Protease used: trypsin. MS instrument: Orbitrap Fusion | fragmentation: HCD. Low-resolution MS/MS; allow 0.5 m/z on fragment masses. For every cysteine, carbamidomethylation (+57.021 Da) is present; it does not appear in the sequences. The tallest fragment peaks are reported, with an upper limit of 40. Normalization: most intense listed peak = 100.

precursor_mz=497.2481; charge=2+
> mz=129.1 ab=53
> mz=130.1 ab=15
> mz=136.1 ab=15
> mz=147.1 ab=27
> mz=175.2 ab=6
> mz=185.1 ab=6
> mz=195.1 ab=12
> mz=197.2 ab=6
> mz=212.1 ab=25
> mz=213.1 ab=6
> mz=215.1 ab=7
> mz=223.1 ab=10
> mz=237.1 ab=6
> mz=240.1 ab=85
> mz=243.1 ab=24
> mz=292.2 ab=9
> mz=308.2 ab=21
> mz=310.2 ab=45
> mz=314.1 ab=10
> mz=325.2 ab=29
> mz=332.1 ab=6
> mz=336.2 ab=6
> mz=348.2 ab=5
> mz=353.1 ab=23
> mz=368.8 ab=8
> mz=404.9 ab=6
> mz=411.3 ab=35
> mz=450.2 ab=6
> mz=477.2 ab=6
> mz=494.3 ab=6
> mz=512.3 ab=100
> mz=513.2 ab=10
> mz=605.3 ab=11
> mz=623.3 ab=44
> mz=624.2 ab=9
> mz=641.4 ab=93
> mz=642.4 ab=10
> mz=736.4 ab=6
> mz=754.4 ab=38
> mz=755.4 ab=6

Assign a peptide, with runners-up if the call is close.
* [-17.0265]-QQIETTYK: confident, 99%

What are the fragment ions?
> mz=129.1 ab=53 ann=y1-H2O
> mz=130.1 ab=15 ann=none
> mz=136.1 ab=15 ann=immonium Y
> mz=147.1 ab=27 ann=y1
> mz=175.2 ab=6 ann=none
> mz=185.1 ab=6 ann=none
> mz=195.1 ab=12 ann=none
> mz=197.2 ab=6 ann=none
> mz=212.1 ab=25 ann=a2
> mz=213.1 ab=6 ann=none
> mz=215.1 ab=7 ann=none
> mz=223.1 ab=10 ann=b2-NH3
> mz=237.1 ab=6 ann=none
> mz=240.1 ab=85 ann=b2
> mz=243.1 ab=24 ann=none
> mz=292.2 ab=9 ann=y2-H2O
> mz=308.2 ab=21 ann=none
> mz=310.2 ab=45 ann=y2
> mz=314.1 ab=10 ann=none
> mz=325.2 ab=29 ann=a3
> mz=332.1 ab=6 ann=none
> mz=336.2 ab=6 ann=b3-NH3
> mz=348.2 ab=5 ann=none
> mz=353.1 ab=23 ann=b3
> mz=368.8 ab=8 ann=y6-H2O 2+
> mz=404.9 ab=6 ann=none
> mz=411.3 ab=35 ann=y3
> mz=450.2 ab=6 ann=none
> mz=477.2 ab=6 ann=none
> mz=494.3 ab=6 ann=y4-H2O
> mz=512.3 ab=100 ann=y4
> mz=513.2 ab=10 ann=y4 13C
> mz=605.3 ab=11 ann=none
> mz=623.3 ab=44 ann=none
> mz=624.2 ab=9 ann=none
> mz=641.4 ab=93 ann=y5
> mz=642.4 ab=10 ann=y5 13C
> mz=736.4 ab=6 ann=y6-H2O
> mz=754.4 ab=38 ann=y6
> mz=755.4 ab=6 ann=y6 13C

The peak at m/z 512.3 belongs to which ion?
You are looking at y4 at m/z 512.3, which corresponds to the last 4 residues (TTYK), charge 1+.

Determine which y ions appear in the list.
y1, y2, y3, y4, y5 and y6.

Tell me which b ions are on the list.
b2 and b3.